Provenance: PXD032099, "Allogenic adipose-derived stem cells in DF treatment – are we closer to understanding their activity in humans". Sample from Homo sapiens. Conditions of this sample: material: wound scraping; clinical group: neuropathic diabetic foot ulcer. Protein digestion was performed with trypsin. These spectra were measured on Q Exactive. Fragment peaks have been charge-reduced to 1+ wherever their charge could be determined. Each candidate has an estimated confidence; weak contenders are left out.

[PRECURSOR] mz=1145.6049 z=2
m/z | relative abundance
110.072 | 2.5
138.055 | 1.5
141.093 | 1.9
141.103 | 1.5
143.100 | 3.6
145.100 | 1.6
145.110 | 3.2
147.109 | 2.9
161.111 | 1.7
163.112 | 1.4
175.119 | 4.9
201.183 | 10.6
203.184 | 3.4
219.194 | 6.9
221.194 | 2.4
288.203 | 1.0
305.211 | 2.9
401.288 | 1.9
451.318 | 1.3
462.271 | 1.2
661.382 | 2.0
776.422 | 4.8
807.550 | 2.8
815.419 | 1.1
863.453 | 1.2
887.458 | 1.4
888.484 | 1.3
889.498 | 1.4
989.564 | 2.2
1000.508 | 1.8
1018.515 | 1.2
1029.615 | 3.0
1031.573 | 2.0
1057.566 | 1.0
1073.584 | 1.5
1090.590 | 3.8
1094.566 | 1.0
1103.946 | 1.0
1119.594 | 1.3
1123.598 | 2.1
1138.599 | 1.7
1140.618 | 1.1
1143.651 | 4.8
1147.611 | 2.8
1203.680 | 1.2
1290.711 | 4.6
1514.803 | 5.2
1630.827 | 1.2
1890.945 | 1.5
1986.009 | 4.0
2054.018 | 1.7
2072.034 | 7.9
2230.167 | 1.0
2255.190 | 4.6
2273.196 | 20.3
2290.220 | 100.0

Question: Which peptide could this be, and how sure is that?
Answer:
- NNK(+304.21)DSHSLTTNIMEILR | 99%

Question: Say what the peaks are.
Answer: 2290.220 is precursor, 1514.803 is y13, 175.119 is y1, 776.422 is b4, 1290.711 is y11, 1986.009 is b15-NH3, 1090.590 is y9, 305.211 is tag ion, 110.072 is imm H, 1031.573 is y15^2, 401.288 is y3, 1000.508 is b6, 863.453 is b5, 1203.680 is y10, 288.203 is y2

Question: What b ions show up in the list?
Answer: b4, b5 and b6.

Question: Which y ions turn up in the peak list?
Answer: y1, y2, y3, y9, y10, y11, y13 and y15.